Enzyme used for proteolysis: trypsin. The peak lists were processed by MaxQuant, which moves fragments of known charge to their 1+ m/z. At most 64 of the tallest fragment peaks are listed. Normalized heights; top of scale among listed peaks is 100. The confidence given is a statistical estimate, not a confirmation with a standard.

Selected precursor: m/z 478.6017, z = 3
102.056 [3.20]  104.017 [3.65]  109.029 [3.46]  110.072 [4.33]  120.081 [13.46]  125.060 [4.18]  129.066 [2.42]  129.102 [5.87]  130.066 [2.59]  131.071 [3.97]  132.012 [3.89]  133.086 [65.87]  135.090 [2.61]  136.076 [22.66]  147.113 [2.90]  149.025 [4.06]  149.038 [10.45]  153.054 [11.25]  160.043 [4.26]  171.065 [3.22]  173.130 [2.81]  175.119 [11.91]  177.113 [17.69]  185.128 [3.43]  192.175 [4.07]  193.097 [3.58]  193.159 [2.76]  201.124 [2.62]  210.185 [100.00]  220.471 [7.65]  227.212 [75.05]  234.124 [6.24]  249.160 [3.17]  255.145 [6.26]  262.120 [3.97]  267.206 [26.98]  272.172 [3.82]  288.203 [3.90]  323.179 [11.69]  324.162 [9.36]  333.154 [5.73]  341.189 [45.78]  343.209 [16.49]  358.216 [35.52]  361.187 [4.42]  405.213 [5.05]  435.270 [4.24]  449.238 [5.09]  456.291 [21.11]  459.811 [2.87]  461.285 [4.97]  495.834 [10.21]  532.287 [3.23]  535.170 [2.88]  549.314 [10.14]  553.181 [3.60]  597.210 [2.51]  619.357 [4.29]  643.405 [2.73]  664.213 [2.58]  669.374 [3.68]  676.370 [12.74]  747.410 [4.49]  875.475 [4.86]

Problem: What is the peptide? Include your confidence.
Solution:
1. NFALIGAAGYIAPR - 0.99

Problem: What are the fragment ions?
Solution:
m/z 120.081: imm F
m/z 136.076: imm Y
m/z 175.119: y(1)
m/z 234.124: a(2)
m/z 255.145: y(2)-NH3
m/z 262.120: b(2)
m/z 272.172: y(2)
m/z 333.154: b(3)
m/z 343.209: y(3)
m/z 405.213: internal-AGYI
m/z 456.291: y(4)
m/z 619.357: y(5)
m/z 669.374: b(7)-H2O
m/z 676.370: y(6)
m/z 747.410: y(7)
m/z 875.475: y(9)

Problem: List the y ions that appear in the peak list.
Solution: y1, y2, y3, y4, y5, y6, y7 and y9.

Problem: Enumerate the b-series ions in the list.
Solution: b2 and b3.